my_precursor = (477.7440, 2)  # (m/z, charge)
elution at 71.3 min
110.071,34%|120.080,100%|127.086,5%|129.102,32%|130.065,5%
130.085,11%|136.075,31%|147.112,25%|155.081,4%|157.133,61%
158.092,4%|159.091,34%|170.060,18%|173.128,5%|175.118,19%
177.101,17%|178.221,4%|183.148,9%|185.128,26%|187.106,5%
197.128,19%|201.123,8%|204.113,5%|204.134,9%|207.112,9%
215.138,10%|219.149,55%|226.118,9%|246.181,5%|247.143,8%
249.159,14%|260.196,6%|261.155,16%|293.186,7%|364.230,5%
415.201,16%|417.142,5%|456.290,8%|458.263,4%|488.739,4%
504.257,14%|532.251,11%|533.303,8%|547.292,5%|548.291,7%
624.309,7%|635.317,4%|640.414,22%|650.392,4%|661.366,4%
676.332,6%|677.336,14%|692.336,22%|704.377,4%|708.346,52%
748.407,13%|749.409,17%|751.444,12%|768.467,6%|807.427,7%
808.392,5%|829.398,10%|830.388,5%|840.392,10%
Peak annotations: y1 = 147.112; y2 = 261.155; y4 = 504.257; y6 = 708.346; y7 = 807.427; b2 = 247.143; y1-H2O = 129.102; y1-NH3 = 130.085; b6-H2O = 676.332; a2 = 219.149; immonium F = 120.080; immonium W = 159.091
Interpretation: FVGFGWNK [firm, 99%]
Calculated monoisotopic mass: 953.4759 Da
Intensity explained: 38%
Bonds covered: 5 of 7
Observed mass: 953.473 Da

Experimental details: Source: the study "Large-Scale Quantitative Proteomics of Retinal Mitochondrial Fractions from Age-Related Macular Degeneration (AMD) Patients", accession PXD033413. The biological source of the sample is Homo sapiens. Recorded for this sample: material: retinal pigment epithelium, organelle-enriched fraction; clinical group: early AMD (Minnesota Grading System stage 2). The sample was digested using trypsin. The mass spectrometer was Orbitrap Fusion Lumos.